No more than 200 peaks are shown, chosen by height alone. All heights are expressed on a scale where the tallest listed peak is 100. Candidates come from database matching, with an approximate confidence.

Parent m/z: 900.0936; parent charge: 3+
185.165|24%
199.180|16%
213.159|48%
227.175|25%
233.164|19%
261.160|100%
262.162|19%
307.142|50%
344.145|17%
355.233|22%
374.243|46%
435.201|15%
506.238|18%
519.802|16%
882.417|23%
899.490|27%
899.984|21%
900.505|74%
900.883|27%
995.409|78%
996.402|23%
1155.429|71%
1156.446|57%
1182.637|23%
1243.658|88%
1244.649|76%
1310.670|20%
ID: LLQTLAANNVFLSSAC[Carbamidomethyl]GGGGTC[Carbamidomethyl]AQC[Carbamidomethyl]K, fairly high
Mods: carbamidomethylation on C16, carbamidomethylation on C22 and carbamidomethylation on C25 | Monoisotopic mass: 2697.2673 Da | Precursor error: -3.1 ppm | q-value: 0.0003 | Observed mass: 2697.259 Da | Residues whose order the peaks leave open: T4-A15, G17-C22, C25-K26
Annotated peaks:
261.16,int FL
995.41,y10
1155.43,y11
307.14,y2
227.18,b2
355.23,b3
233.16,int FL-28
262.16,int FL iso1
506.24,y4
199.18,a2
435.20,y3

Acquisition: Organism: Pseudomonas aeruginosa PAO1. The sample: material: cells; medium: M9 minimal medium; time: 16 h (mid-log phase). The proteins underwent trypsin digestion. Measurements were performed with Q Exactive as the instrument.